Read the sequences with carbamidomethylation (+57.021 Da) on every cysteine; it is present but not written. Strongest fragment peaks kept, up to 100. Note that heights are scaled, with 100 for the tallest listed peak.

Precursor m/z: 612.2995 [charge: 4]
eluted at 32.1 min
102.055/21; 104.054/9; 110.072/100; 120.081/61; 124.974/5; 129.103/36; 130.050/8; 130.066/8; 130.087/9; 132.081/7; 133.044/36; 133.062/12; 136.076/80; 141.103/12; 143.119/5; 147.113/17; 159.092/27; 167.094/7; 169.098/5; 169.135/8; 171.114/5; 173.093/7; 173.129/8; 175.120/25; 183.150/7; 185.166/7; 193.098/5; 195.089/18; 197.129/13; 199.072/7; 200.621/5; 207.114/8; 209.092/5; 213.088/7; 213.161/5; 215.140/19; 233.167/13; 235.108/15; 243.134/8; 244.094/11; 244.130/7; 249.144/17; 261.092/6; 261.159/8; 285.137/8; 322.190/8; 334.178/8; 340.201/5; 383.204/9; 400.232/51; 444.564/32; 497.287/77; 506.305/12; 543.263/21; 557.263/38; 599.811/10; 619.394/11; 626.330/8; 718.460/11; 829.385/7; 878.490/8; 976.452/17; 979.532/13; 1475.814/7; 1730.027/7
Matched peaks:
m/z 175.120: y1
m/z 400.232: y4
m/z 200.621: y4(2+)
m/z 497.287: y5
m/z 249.144: y5(2+)
m/z 626.330: y6
m/z 195.089: b2
m/z 829.385: b7
m/z 976.452: b8
m/z 557.263: b9(2+)
m/z 383.204: y4-NH3
m/z 167.094: a2
m/z 141.103: int(PA-CO)
m/z 169.098: int(PA)
m/z 197.129: int(LT-H2O)
m/z 215.140: int(LT)
m/z 285.137: int(FH)
m/z 102.055: imm E
m/z 110.072: imm H
m/z 120.081: imm F
m/z 133.044: imm C(cam)
m/z 136.076: imm Y
Hits: {"HGKEDYVFHLLTGYCEPPAGR": "90%"}
Monoisotopic mass: 2445.1536 Da
Precursor mass error: +6.3 ppm
Bonds covered: 8 of 20
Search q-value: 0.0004
Protein match: Iso-1-cytochrome c (CSKR_100245, A0A8T1MK39)
Neutral mass: 2445.169 Da

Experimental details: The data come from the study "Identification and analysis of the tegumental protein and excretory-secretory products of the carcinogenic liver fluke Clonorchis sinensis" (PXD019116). The study's record names Rattus norvegicus and Clonorchis sinensis. Proteins in urea lysis buffer were acetone precipitated, reduced, alkylated and trypsin digested, then desalted on Strata X SPE. NanoLC (EASY-nLC 1000, C18) coupled to an LTQ Orbitrap Elite, data-dependent top-20 HCD. Sample details: time: adult stage. Peptides were generated by digestion with trypsin. Measurements were performed with LTQ Orbitrap Elite as the instrument.